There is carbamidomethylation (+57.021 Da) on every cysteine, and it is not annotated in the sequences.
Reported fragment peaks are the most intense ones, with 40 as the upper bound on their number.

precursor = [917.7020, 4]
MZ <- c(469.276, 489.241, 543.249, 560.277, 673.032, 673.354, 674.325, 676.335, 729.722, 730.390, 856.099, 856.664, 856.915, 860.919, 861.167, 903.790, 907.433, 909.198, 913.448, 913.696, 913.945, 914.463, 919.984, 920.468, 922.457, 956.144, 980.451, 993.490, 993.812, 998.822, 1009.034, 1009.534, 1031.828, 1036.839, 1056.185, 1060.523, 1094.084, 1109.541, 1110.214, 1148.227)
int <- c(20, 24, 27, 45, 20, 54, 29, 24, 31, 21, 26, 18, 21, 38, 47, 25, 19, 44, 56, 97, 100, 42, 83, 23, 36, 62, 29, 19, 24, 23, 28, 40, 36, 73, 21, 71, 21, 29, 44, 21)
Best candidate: AGVNFANQTGGSDFDGISVDKEGITSYHAGLVAELK (0.85); else AGVNFANQTGGSDFNGISVDKEGITSYHAGLVAELK with an M+1 precursor (0.05)
More than one sequence is compatible with the scan.
PTMs: none; Chemical formula: C160H247N43O56; Theoretical neutral mass: 3666.7802 Da; Backbone bonds with an ion: 11 of 35; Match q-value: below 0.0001
Peak assignments (top candidate):
- 469.276: y_9++
- 1009.034: y_19++
- 673.032: y_19+++
- 1094.084: y_21++ +GI
- 729.722: y_21+++
- 922.457: y_27+++
- 956.144: y_28+++ +T
- 998.822: y_29+++ +Q
- 1036.839: y_30+++ +N
- 1060.523: y_31+++ +A
- 1109.541: y_32+++ +F
- 860.919: y_33++++ +N
- 489.241: b_5
- 560.277: b_6 +A
- 674.325: b_7 +N
- 980.451: b_29+++
- 543.249: b_6-NH3
- 913.448: precursor-NH3++++
- 861.167: y_33++++ 13C
- 913.696: precursor-NH3++++ 13C
- 913.945: precursor-NH3++++ 13C2
- 1009.534: y_19++ 13C

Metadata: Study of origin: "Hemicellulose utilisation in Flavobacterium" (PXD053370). Taxon: Flavobacterium sp. F52. Whole-cell proteomics of Flavobacterium strains grown on xyloglucan versus glucose as sole carbon source to identify the machinery for xyloglucan utilisation. Triplicate cultures were compared by label-free quantification, revealing an induced polysaccharide utilisation locus (XyGUL). The sample: strain: DSM2064 (UW101); material: whole cells; medium: minimal A medium with glucose. The protease here was trypsin. Instrument: Orbitrap Fusion.